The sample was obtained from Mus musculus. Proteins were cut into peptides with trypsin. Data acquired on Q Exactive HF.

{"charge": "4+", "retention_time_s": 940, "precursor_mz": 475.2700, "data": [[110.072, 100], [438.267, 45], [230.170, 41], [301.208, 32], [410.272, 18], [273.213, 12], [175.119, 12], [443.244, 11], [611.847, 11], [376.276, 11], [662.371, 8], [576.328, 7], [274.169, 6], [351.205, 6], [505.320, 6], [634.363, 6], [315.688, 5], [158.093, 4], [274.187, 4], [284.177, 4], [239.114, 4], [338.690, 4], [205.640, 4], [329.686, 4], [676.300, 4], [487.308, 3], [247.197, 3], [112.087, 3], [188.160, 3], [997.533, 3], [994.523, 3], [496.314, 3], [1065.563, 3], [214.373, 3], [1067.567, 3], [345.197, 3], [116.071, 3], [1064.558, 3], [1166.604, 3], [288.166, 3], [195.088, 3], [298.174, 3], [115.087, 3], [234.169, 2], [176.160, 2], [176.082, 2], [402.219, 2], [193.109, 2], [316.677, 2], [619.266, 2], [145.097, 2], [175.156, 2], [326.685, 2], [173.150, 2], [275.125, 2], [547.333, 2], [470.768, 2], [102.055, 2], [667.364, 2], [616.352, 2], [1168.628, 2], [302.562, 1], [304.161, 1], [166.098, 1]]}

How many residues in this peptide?
10 residues in total.

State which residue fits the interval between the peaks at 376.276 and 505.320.
The match is glutamate (E): gap 129.044, residue mass 129.043.

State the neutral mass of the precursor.
Take the m/z, subtract 1.00728, multiply what remains by 4, and you get 1897.051 Da.

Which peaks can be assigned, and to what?
- 376.276: y1 +K[+229.1629]
- 505.320: y2 +E
- 634.363: y3 +E
- 496.314: y4++ +K[+229.1629]
- 576.328: y5++ +C[+57.0215]
- 611.847: y6++ +A
- 662.371: y7++ +T
- 301.208: b1 +[+229.1629]-A
- 438.267: b2 +H
- 288.166: b3++ +H
- 338.690: b4++ +T
- 487.308: y2-H2O
- 616.352: y3-H2O
- 329.686: b4-H2O++
- 273.213: a1
- 410.272: a2
- 547.333: a3
- 470.768: prec-H2O++++
- 239.114: internal-HT
- 275.125: internal-HH
- 102.055: Imm-E
- 110.072: Imm-H
- 230.170: cleaved tag

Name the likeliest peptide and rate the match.
[+229.1629]-AHHTAC[+57.0215]K[+229.1629]EEK[+229.1629] [high]

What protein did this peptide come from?
Protein kinase C and casein kinase substrate in neurons protein 2 (Pacsin2, Q9WVE8), residues 158 to 167.

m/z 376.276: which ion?
At m/z 376.276: y1, corresponding to the last residue (K), charge 1+.

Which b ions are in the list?
b1, b2, b3 and b4.

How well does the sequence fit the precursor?
Using the theoretical m/z of 475.2685, one obtains an error of +3.2 ppm.